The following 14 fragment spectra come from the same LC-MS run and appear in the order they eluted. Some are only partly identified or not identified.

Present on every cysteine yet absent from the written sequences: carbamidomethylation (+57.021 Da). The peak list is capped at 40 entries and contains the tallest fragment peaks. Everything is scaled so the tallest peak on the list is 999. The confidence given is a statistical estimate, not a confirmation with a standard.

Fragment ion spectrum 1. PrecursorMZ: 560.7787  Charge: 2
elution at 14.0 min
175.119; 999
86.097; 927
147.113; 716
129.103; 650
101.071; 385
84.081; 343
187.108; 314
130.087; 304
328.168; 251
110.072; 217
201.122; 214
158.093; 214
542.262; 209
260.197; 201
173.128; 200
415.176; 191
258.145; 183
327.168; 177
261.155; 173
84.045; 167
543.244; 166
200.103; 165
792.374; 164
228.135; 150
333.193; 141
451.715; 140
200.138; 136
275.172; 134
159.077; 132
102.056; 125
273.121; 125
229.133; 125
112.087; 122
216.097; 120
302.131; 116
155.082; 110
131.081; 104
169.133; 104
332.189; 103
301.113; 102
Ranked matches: {"LSQTDETAQK": "80%"}
Observed mass: 1119.543 Da
Annotation:
175.119; 999 [?]
86.097; 927 [imm. L/I]
147.113; 716 [y1]
129.103; 650 [y1-H2O]
101.071; 385 [imm. Q]
84.081; 343 [imm. K-NH3]
187.108; 314 [?]
130.087; 304 [y1-NH3]
328.168; 251 [?]
110.072; 217 [?]
201.122; 214 [b2]
158.093; 214 [?]
542.262; 209 [?]
260.197; 201 [?]
173.128; 200 [a2]
415.176; 191 [?]
258.145; 183 [y2-NH3]
327.168; 177 [?]
261.155; 173 [?]
84.045; 167 [imm. E-H2O]
543.244; 166 [?]
200.103; 165 [?]
792.374; 164 [y7]
228.135; 150 [?]
333.193; 141 [?]
451.715; 140 [y8-H2O²⁺]
200.138; 136 [?]
275.172; 134 [y2]
159.077; 132 [?]
102.056; 125 [imm. E]
273.121; 125 [?]
229.133; 125 [?]
112.087; 122 [?]
216.097; 120 [?]
302.131; 116 [?]
155.082; 110 [?]
131.081; 104 [?]
169.133; 104 [?]
332.189; 103 [?]
301.113; 102 [?]

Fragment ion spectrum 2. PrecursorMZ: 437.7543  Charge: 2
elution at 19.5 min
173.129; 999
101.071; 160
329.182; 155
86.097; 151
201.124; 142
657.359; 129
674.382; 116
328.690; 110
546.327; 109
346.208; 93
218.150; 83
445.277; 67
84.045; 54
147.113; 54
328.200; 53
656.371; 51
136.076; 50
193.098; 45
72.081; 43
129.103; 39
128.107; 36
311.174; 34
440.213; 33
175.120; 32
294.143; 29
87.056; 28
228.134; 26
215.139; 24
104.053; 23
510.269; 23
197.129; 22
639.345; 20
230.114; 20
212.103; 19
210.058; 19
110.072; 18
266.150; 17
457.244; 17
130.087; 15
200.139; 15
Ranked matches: {"TVQEKAAK": "40%"}
Observed mass: 873.494 Da
Annotation:
173.129; 999 [a2]
101.071; 160 [imm. Q]
329.182; 155 [b3]
86.097; 151 [?]
201.124; 142 [b2]
657.359; 129 [b6]
674.382; 116 [y6]
328.690; 110 [y6-H2O²⁺]
546.327; 109 [y5]
346.208; 93 [?]
218.150; 83 [y2]
445.277; 67 [?]
84.045; 54 [imm. E-H2O]
147.113; 54 [y1]
328.200; 53 [?]
656.371; 51 [y6-H2O]
136.076; 50 [?]
193.098; 45 [?]
72.081; 43 [imm. V]
129.103; 39 [y1-H2O]
128.107; 36 [?]
311.174; 34 [b3-H2O]
440.213; 33 [b4-H2O]
175.120; 32 [?]
294.143; 29 [?]
87.056; 28 [?]
228.134; 26 [int(VQ)]
215.139; 24 [?]
104.053; 23 [?]
510.269; 23 [?]
197.129; 22 [?]
639.345; 20 [b6-H2O]
230.114; 20 [?]
212.103; 19 [?]
210.058; 19 [?]
110.072; 18 [?]
266.150; 17 [?]
457.244; 17 [int(QEKA)]
130.087; 15 [y1-NH3]
200.139; 15 [y2-H2O]

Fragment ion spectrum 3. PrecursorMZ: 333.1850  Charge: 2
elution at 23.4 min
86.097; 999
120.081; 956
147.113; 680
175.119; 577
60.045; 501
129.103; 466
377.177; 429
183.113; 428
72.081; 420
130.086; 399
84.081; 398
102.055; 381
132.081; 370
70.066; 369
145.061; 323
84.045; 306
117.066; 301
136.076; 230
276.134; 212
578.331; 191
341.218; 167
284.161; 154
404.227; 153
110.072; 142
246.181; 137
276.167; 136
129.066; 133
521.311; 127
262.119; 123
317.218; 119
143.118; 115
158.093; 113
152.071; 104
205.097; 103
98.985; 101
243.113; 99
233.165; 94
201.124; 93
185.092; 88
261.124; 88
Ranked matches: {"SGGFAVK": "85%"}
Mass error: +1.5 ppm
Taxon: Caenorhabditis elegans
Observed mass: 664.355 Da
Residues whose order the peaks leave open: G3-F4
Annotation:
86.097; 999 [?]
120.081; 956 [imm. F]
147.113; 680 [y1]
175.119; 577 [?]
60.045; 501 [a1]
129.103; 466 [y1-H2O]
377.177; 429 [?]
183.113; 428 [?]
72.081; 420 [imm. V]
130.086; 399 [y1-NH3]
84.081; 398 [imm. K-NH3]
102.055; 381 [?]
132.081; 370 [?]
70.066; 369 [?]
145.061; 323 [b2]
84.045; 306 [?]
117.066; 301 [a2]
136.076; 230 [?]
276.134; 212 [int(GFA)]
578.331; 191 [y6]
341.218; 167 [?]
284.161; 154 [?]
404.227; 153 [?]
110.072; 142 [?]
246.181; 137 [y2]
276.167; 136 [?]
129.066; 133 [?]
521.311; 127 [y5]
262.119; 123 [int(GGF)]
317.218; 119 [y3]
143.118; 115 [?]
158.093; 113 [?]
152.071; 104 [?]
205.097; 103 [?]
98.985; 101 [?]
243.113; 99 [?]
233.165; 94 [?]
201.124; 93 [?]
185.092; 88 [?]
261.124; 88 [?]

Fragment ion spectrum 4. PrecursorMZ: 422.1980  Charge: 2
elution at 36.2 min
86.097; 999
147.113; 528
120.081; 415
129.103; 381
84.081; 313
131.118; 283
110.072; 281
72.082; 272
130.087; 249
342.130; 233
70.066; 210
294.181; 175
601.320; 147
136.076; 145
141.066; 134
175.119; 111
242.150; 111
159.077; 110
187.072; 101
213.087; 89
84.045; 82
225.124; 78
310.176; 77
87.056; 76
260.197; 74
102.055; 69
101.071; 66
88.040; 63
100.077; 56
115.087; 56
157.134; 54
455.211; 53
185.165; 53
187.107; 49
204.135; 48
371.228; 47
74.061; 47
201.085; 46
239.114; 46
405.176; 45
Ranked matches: {"ADAEFYK": "50%"}
Observed mass: 842.381 Da
Annotation:
86.097; 999 [?]
147.113; 528 [y1]
120.081; 415 [imm. F]
129.103; 381 [y1-H2O]
84.081; 313 [imm. K-NH3]
131.118; 283 [?]
110.072; 281 [?]
72.082; 272 [?]
130.087; 249 [y1-NH3]
342.130; 233 [?]
70.066; 210 [?]
294.181; 175 [?]
601.320; 147 [?]
136.076; 145 [imm. Y]
141.066; 134 [?]
175.119; 111 [?]
242.150; 111 [?]
159.077; 110 [a2]
187.072; 101 [b2]
213.087; 89 [?]
84.045; 82 [imm. E-H2O]
225.124; 78 [?]
310.176; 77 [y2]
87.056; 76 [?]
260.197; 74 [?]
102.055; 69 [imm. E]
101.071; 66 [?]
88.040; 63 [imm. D]
100.077; 56 [?]
115.087; 56 [?]
157.134; 54 [?]
455.211; 53 [?]
185.165; 53 [?]
187.107; 49 [?]
204.135; 48 [?]
371.228; 47 [?]
74.061; 47 [?]
201.085; 46 [?]
239.114; 46 [?]
405.176; 45 [?]

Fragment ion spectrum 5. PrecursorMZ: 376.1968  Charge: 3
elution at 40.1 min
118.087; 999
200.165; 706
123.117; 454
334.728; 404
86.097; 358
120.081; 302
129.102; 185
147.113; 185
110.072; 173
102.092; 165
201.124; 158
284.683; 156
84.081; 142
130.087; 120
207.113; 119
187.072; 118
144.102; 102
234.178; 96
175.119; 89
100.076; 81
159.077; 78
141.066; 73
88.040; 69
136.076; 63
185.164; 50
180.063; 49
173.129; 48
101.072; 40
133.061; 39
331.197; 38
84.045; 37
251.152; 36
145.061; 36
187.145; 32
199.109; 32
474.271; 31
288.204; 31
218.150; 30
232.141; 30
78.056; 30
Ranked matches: unidentified
Observed mass: 1125.569 Da

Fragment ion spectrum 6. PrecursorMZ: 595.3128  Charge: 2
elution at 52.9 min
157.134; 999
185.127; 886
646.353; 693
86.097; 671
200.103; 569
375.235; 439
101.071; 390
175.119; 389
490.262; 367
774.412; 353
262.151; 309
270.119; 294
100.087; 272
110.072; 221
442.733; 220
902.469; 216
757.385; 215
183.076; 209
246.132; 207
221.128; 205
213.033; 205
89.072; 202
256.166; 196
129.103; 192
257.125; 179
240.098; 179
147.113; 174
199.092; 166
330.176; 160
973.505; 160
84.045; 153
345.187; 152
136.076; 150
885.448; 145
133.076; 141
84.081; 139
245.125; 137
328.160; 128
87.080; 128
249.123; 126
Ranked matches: unassigned
Observed mass: 1188.611 Da

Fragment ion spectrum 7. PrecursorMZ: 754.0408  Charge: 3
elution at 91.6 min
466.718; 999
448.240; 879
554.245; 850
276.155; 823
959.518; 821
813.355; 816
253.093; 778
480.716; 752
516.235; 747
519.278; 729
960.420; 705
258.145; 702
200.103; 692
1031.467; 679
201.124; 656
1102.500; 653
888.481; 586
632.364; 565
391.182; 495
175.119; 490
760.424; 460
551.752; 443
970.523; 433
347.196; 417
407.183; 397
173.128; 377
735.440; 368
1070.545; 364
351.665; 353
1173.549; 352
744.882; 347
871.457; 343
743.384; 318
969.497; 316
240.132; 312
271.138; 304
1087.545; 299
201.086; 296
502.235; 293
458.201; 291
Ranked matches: unidentified
Observed mass: 2259.101 Da

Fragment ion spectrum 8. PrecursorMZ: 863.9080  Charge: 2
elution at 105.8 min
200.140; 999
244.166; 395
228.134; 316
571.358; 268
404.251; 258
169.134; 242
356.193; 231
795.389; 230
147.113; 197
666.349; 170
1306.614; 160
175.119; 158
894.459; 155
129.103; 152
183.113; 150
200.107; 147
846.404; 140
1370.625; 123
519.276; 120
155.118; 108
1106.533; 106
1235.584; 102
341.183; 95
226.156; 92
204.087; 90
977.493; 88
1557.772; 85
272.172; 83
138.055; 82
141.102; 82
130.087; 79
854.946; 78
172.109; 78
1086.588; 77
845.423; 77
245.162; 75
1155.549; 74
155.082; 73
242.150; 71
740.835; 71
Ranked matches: unknown
Observed mass: 1725.801 Da
Some peaks fit a peptide that may have been co-isolated: NIQAEEM(ox)VEFDSGIK/2 at m/z 863.41, with 147.113 (y1), 228.134 (b2), 356.193 (b3), 404.251 (y4), 519.276 (y5), 666.349 (y6), 795.389 (y7), 894.459 (y8)

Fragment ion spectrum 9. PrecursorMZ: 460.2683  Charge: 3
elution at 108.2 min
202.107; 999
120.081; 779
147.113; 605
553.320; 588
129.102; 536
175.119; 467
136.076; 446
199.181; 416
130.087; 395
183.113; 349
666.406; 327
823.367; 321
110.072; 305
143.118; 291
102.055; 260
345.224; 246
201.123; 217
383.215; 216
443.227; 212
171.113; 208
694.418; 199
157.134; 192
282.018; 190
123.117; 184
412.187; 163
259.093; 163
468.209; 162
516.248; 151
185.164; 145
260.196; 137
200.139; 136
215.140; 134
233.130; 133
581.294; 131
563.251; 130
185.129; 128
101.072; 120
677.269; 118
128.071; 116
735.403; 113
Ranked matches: no confident match
Observed mass: 1377.783 Da

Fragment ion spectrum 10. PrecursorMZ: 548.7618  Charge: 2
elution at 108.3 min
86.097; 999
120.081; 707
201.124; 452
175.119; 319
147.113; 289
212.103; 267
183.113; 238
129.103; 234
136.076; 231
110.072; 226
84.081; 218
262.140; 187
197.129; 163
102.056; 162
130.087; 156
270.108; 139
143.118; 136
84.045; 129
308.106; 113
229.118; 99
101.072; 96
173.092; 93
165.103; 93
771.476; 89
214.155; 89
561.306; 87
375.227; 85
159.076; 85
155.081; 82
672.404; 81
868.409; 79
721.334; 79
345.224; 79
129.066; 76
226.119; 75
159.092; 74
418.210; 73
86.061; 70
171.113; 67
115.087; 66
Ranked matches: {"EVFCWIDK": "95%"}
Mass error: +2.9 ppm
Taxon: Caenorhabditis elegans
Observed mass: 1095.509 Da
Residues whose order the peaks leave open: E1-V2
Annotation:
86.097; 999 [imm. L/I]
120.081; 707 [imm. F]
201.124; 452 [a2]
175.119; 319 [?]
147.113; 289 [y1]
212.103; 267 [?]
183.113; 238 [?]
129.103; 234 [y1-H2O]
136.076; 231 [?]
110.072; 226 [?]
84.081; 218 [imm. K-NH3]
262.140; 187 [y2]
197.129; 163 [?]
102.056; 162 [a1]
130.087; 156 [y1-NH3]
270.108; 139 [?]
143.118; 136 [?]
84.045; 129 [imm. E-H2O]
308.106; 113 [int(FC)]
229.118; 99 [b2]
101.072; 96 [?]
173.092; 93 [?]
165.103; 93 [?]
771.476; 89 [?]
214.155; 89 [?]
561.306; 87 [y4]
375.227; 85 [y3]
159.076; 85 [?]
155.081; 82 [?]
672.404; 81 [?]
868.409; 79 [y6]
721.334; 79 [y5]
345.224; 79 [?]
129.066; 76 [?]
226.119; 75 [?]
159.092; 74 [imm. W]
418.210; 73 [?]
86.061; 70 [?]
171.113; 67 [?]
115.087; 66 [?]

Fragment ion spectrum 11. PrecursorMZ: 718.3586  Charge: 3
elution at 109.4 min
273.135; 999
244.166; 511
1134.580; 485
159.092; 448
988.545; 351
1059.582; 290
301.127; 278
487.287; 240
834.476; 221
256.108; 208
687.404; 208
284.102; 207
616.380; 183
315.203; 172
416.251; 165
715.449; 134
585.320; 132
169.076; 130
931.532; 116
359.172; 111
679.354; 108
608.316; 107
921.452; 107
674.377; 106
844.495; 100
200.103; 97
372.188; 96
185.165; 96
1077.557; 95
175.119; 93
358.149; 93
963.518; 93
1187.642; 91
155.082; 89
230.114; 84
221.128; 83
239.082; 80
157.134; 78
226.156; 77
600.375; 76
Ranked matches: no peptide assigned
Observed mass: 2152.054 Da

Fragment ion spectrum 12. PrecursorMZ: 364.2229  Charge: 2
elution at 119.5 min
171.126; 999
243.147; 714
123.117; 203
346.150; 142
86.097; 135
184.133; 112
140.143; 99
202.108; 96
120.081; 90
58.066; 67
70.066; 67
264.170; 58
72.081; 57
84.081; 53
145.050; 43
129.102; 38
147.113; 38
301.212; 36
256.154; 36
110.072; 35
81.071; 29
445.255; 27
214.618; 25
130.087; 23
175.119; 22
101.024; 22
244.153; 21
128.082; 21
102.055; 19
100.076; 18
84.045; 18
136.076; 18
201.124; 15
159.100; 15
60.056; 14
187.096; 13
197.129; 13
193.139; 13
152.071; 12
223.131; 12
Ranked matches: no peptide assigned
Observed mass: 726.431 Da

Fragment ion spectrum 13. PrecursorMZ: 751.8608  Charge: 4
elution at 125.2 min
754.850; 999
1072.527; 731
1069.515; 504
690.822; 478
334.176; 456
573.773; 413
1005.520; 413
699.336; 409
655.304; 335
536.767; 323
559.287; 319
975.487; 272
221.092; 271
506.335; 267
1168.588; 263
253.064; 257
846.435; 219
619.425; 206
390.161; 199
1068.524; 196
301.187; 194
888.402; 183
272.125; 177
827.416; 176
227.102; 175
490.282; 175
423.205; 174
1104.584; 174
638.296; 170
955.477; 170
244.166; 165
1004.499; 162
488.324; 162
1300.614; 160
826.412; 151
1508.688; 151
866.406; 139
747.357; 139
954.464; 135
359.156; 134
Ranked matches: no confident match
Observed mass: 3003.414 Da

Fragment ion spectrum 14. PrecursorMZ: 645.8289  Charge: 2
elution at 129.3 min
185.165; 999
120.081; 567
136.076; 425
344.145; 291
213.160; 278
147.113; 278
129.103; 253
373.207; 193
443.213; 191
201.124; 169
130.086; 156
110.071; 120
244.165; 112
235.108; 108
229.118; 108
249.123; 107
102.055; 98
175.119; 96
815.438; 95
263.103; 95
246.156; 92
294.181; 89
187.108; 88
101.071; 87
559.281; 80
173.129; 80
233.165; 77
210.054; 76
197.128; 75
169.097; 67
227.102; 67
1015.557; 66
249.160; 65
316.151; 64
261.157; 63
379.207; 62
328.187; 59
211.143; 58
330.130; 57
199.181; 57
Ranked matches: no reliable match
Observed mass: 1289.643 Da

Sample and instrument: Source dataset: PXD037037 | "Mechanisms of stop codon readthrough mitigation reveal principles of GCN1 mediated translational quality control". The study covers Caenorhabditis elegans and Homo sapiens. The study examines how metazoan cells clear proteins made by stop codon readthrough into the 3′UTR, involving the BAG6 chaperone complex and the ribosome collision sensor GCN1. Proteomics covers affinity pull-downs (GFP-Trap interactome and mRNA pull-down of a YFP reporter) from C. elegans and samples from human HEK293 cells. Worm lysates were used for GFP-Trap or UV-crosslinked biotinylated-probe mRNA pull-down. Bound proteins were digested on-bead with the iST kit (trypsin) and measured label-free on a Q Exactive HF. Proteins were cut into peptides with trypsin. Instrument = Q Exactive HF; fragmentation = HCD.